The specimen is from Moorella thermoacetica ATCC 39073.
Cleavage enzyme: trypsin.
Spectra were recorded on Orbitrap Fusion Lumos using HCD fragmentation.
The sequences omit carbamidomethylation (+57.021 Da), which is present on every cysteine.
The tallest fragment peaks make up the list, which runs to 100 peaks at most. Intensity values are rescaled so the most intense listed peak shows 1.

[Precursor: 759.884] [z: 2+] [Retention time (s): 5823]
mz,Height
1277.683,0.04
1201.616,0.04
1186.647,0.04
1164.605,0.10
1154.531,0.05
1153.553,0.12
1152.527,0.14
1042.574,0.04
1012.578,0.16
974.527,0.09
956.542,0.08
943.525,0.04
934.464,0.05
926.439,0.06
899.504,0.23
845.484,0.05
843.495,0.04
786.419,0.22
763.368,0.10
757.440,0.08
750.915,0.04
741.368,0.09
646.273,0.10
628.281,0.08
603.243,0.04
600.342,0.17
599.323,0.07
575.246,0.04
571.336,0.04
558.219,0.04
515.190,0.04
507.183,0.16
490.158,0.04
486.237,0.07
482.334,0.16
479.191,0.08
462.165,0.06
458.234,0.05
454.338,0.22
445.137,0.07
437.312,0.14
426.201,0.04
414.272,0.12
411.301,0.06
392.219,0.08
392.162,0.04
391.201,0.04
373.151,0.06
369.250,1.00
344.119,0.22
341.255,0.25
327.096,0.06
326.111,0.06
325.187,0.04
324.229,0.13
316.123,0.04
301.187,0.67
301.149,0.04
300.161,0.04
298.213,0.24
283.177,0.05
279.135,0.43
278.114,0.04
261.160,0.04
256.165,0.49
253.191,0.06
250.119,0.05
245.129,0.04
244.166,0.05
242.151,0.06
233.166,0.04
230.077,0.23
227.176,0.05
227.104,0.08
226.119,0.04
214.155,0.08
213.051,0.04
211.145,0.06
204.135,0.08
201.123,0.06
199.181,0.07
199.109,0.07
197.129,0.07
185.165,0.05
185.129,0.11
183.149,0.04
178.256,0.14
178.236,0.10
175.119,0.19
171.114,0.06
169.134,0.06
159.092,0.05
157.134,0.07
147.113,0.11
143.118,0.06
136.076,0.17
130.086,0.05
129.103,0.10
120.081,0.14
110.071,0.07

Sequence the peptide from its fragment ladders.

The precursor ion at m/z 759.884 carries charge 2+, so its neutral mass is 1517.753 Da.

y series | from C-terminus | start H2O + H+ (19.018):
y1 147.113: +128.095 = K
y2 204.135: +57.022 = G
y3 301.187: +97.052 = P
y4 414.272: +113.085 = L/I
y 600.342: +186.070 = a gap (could be W, or A + D, or E + G, in either order)
y 786.419: +186.077 = W
y 899.504: +113.085 = L/I
y 1012.578: +113.074 = L/I
From the final y ion to the full peptide (MH+): 506.18 = residues left unassigned

From the N-terminus, the b series, with one proton (1.007) as its origin:
b2 230.077: +229.070 = a gap (could be D + N, in either order)
b3 344.119: +114.042 = N
b4 507.183: +163.064 = Y

Sequence with mass gaps: <gap 229.070>NYLLW<gap 186.070>LPGK. L is written for L/I.

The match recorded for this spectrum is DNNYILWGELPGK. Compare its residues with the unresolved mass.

- DN: calculated 229.070, observed 229.070
- GE: calculated 186.064, observed 186.070
The peptide's calculated mass is 1517.751 Da.

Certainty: secure, 99%
What each peak is:
129.103: y1-H2O
130.086: y1-NH3
136.076: Y immonium
147.113: y1
159.092: W immonium
204.135: y2
213.051: b2-NH3
230.077: b2
283.177: y3-H2O
301.187: y3
316.123: a3
326.111: b3-H2O
327.096: b3-NH3
344.119: b3
373.151: int(WGE)
391.201: int(NYI)
414.272: y4
479.191: a4
486.237: int(LWGE)
490.158: b4-NH3
507.183: b4
600.342: y6
603.243: b5-NH3
786.419: y7
899.504: y8
1012.578: y9